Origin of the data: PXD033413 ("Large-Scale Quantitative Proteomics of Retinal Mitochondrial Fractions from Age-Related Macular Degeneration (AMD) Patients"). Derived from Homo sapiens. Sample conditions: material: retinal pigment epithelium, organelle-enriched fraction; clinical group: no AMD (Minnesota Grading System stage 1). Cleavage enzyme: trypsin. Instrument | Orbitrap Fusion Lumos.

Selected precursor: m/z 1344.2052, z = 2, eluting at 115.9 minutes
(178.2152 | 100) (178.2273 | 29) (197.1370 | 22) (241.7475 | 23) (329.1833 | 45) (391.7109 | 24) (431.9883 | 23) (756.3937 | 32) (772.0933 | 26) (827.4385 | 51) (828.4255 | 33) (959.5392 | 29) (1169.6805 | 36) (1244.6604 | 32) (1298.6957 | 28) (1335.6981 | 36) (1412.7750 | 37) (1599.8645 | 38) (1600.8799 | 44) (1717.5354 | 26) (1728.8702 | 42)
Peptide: TVQLTSSELESTLETLKAENQPIR - highly likely
Mods: none
Bond coverage: 6 of 23
Source protein: Leucine-rich PPR motif-containing protein, mitochondrial (LRPPRC, P42704)
Species: Homo sapiens
Order taken from the database: T1-Q3, L4-E10, S11-L13, T15-K17, E19-R24
Assignments: 756.3937 y6 | 827.4385 y7 | 1169.6805 y10 | 1298.6957 y11 | 1599.8645 y14 | 329.1833 b3 | 828.4255 b8-H2O | 1335.6981 prec-NH3++ | 1600.8799 y14 M+1